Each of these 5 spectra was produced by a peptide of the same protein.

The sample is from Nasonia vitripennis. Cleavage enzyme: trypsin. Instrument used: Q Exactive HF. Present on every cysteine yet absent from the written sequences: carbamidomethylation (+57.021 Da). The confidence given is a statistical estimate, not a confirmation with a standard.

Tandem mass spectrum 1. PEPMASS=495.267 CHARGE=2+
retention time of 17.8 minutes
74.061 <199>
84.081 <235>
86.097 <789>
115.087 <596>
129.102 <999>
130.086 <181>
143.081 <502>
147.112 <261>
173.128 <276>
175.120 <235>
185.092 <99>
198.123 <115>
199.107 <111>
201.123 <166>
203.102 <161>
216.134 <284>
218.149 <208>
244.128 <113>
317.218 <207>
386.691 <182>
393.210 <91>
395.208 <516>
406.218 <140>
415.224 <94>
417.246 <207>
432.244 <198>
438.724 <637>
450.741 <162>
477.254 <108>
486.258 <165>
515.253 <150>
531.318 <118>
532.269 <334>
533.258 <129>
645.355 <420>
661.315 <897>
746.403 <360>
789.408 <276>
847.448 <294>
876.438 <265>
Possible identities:
1) AATTNVDVAK (confident)
What each peak is: 74.061: imm. T; 84.081: imm. K-NH3; 115.087: a2; 129.102: y1-H2O; 130.086: y1-NH3; 143.081: b2; 147.112: y1; 201.123: y2-NH3; 216.134: a3; 218.149: y2; 244.128: b3; 317.218: y3; 432.244: y4; 450.741: y9-H2O^2; 486.258: p-H2O^2; 531.318: y5; 645.355: y6; 746.403: y7; 847.448: y8

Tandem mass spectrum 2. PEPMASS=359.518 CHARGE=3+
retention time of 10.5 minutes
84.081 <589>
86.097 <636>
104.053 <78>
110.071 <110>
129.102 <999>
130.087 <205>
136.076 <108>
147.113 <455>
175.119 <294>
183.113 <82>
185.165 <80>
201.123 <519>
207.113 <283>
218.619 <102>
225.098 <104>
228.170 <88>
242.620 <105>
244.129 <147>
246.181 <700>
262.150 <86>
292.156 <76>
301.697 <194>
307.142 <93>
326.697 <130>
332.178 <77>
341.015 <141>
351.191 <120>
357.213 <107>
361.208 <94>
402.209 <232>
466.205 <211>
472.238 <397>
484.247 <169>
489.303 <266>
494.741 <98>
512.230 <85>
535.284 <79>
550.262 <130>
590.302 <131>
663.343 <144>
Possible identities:
1) ANEVIDKCK (confident)
What each peak is: 84.081: imm. K-NH3; 86.097: imm. L/I; 129.102: y1-H2O; 130.087: y1-NH3; 147.113: y1; 307.142: y2; 332.178: y5^2; 357.213: int IDK; 494.741: y8-NH3^2; 550.262: y4; 663.343: y5

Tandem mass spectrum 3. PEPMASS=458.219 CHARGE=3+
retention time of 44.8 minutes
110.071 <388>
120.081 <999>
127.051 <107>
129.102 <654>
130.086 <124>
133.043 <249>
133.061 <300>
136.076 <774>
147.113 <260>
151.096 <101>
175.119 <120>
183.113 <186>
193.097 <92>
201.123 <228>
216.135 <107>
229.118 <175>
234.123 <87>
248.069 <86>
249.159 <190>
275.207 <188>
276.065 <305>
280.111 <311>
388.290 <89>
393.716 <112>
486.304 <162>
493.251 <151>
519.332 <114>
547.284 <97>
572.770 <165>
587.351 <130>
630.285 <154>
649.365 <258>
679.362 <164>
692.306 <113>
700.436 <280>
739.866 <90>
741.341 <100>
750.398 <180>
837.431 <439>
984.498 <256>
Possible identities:
1) LDCFSACMLKK (confident)
What each peak is: 120.081: imm. F; 129.102: y1-H2O; 130.086: y1-NH3; 133.043: imm. C(cam); 147.113: y1; 201.123: a2; 229.118: b2; 275.207: y2; 388.290: y3; 519.332: y4; 572.770: y9^2; 630.285: y10^2; 679.362: y5; 750.398: y6; 837.431: y7; 984.498: y8

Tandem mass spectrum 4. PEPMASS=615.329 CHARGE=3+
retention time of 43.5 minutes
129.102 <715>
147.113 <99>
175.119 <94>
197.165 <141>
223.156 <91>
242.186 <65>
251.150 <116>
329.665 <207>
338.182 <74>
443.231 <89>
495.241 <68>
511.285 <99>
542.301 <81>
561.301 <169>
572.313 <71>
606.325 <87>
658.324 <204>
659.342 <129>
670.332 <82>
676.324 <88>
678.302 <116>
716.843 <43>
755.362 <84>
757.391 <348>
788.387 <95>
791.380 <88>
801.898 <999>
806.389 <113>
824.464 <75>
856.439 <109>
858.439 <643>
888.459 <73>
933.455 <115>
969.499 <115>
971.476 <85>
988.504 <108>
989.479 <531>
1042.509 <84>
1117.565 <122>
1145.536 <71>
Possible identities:
1) KIGIMRPDGSIDVESAR (confident)
What each peak is: 175.119: y1; 242.186: b2; 329.665: y6-H2O^2; 561.301: y5; 658.324: y6-H2O; 676.324: y6; 716.843: y13^2; 801.898: y15^2; 858.439: y16^2; 933.455: y9; 1145.536: y11
Looks chimeric with: KGEPVM[Oxidation]VVPTISDEEAK, charge 3, m/z 615.65; its peaks: 147.113: y1; 511.285: b5; 757.391: b7; 791.380: y7; 989.479: y9

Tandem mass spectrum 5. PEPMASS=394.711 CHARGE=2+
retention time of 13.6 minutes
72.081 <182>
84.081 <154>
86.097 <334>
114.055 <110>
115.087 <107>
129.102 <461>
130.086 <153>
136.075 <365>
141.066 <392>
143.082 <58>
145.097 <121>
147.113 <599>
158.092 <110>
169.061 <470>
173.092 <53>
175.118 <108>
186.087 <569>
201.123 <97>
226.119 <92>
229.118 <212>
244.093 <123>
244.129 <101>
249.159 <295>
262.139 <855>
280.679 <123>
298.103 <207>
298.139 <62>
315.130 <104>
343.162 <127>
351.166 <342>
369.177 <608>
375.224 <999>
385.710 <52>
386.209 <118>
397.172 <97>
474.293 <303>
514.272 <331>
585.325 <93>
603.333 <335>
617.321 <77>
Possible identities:
1) ANEVIDK (confident)
What each peak is: 72.081: imm. V; 84.081: imm. K-NH3; 86.097: imm. L/I; 129.102: y1-H2O; 130.086: y1-NH3; 147.113: y1; 158.092: a2; 169.061: b2-NH3; 186.087: b2; 201.123: int EV-CO; 229.118: int EV; 244.093: int NE; 244.129: y2-H2O; 262.139: y2; 298.103: b3-NH3; 315.130: b3; 343.162: int NEV; 375.224: y3; 385.710: p-H2O^2; 397.172: b4-NH3; 474.293: y4; 585.325: y5-H2O; 603.333: y5

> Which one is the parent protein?
Putative odorant binding protein 26 (OBP26, G8B1N1).

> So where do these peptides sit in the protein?
LDCFSACMLKK (61-71), KIGIMRPDGSIDVESAR (71-87), AATTNVDVAK (90-99), ANEVIDK (100-106), ANEVIDKCK (100-108).

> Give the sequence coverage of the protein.
A total of 46 of 136 residues (34%).